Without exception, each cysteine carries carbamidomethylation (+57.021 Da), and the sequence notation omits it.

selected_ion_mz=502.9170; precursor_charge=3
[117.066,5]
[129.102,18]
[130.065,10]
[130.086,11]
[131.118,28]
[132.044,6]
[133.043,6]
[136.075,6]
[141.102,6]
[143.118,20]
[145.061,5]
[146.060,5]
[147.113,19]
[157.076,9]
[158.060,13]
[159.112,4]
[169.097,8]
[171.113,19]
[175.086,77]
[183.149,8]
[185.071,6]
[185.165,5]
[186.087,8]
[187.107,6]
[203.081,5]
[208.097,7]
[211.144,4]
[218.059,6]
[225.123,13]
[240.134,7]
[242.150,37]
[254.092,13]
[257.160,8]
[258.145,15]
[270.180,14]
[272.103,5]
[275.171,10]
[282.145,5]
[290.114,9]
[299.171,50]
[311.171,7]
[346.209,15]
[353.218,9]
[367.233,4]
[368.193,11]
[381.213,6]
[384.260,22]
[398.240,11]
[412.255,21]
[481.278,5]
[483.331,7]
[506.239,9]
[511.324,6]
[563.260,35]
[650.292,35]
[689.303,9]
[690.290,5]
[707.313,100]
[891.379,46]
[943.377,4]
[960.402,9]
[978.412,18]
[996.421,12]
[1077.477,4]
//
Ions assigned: y1+ +K at 147.113, y2+ +Q at 275.171, y3+ +A at 346.209, y4+ +C at 506.239, y5+ +G at 563.260, y6+ +S at 650.292, y7+ +G at 707.313, y9+ +SW(+15.99) at 996.421, b2+ +LQ at 242.150, b3+ +G at 299.171, b4+ +I at 412.255, b5+ +V at 511.324, y1-H2O+ at 129.102, y1-NH3+ at 130.086, y2-H2O+ at 257.160, y2-NH3+ at 258.145, y7-H2O+ at 689.303, y7-NH3+ at 690.290, y8-H2O+ at 891.379, y9-H2O+ at 978.412, y10-H2O+ at 1077.477, b2-NH3+ at 225.123, b3-NH3+ at 282.145, a4+ at 384.260, a5+ at 483.331, GS-CO internal at 117.066, GI-CO internal at 143.118, GS internal at 145.061, VS-CO internal at 159.112, VS-H2O internal at 169.097, GI internal at 171.113, QG internal at 186.087, VS internal at 187.107, GC internal at 218.059, GIV internal at 270.180, SW(+15.99)-H2O internal at 272.103, SW(+15.99) internal at 290.114, QGIV internal at 398.240, Imm-C(cam) at 133.043
ID: LQGIVSW(+15.99)GSGCAQK (75%)
Observed mass: 1505.729 Da

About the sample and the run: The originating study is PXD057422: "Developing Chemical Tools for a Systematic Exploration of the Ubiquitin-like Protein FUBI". The origin of the sample is Homo sapiens. The sample: strain: HEK293T; material: cell lysate pulldown; extract: neutravidin affinity pulldown. Proteins were digested with trypsin. Which instrument? Orbitrap Exploris 480. Note that fragments of known charge are reported as if singly charged.